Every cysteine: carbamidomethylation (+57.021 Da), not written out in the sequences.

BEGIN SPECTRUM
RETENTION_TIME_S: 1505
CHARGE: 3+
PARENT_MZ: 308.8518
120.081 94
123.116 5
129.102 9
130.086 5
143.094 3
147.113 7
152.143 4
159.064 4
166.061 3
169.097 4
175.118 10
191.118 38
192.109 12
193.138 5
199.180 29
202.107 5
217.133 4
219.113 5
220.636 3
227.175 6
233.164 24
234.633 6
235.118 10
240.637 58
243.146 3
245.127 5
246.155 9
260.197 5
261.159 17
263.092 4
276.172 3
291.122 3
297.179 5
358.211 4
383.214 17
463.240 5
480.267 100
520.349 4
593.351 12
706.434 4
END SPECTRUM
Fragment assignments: 480.267 [y4], 120.081 [imm F], 240.637 [y4^2], 191.118 [a2], 199.180 [int(LL-CO)], 233.164 [int(FL-CO)], 261.159 [int(FL)], 383.214 [y3], 192.109 [y3^2], 593.351 [y5], 175.118 [y1], 235.118 [int(PH)], 246.155 [y2], 227.175 [int(LL)], 219.113 [b2], 463.240 [y4-NH3], 297.179 [y5^2], 706.434 [y6]
Proposed peptide: AFLLPHAR (prob. 99%)
Formula: C44H69N13O9; Monoisotopic mass: 923.5341 Da; Error: -0.6 ppm; Share of listed intensity explained: 83%; Bonds covered: 6 of 7; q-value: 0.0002

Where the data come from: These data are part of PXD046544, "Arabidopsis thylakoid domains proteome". The origin of the sample is Arabidopsis thaliana. Sample details: strain: Col-0; genotype: wild type; material: thylakoid stroma lamellae fraction. Proteolysis: trypsin. Precursors were fragmented using HCD; instrument: Q Exactive.